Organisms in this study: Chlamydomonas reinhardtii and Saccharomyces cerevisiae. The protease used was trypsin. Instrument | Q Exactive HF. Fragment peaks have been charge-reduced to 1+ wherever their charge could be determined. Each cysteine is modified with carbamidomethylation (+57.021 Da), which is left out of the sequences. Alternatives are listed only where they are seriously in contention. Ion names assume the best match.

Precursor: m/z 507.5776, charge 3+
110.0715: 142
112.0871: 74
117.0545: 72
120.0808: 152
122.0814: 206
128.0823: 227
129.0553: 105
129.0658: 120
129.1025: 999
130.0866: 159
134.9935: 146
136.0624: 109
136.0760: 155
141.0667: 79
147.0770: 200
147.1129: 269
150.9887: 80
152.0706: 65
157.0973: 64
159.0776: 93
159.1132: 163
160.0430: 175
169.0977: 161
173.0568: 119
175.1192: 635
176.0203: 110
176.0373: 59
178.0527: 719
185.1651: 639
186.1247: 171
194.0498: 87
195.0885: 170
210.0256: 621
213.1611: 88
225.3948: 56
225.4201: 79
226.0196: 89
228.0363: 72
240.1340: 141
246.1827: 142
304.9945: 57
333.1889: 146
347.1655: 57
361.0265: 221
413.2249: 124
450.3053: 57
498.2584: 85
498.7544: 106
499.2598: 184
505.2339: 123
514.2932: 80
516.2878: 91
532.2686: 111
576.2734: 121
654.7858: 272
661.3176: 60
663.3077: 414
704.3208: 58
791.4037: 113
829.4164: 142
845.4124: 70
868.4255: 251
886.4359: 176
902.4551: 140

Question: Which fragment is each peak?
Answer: y1 +R at 175.12 | y3 +AS at 333.19 | y5 +GD at 505.23 | y6 +A at 576.27 | y7 +S at 663.31 | y8 +K at 791.40 | y13^2 at 654.79 | y14^2 +V at 704.32 | b2 +LV at 213.16 | a2 at 185.17 | imm. R-NH3 at 112.09

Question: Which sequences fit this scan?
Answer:
1) LVGDESEKSAGDASR (0.99)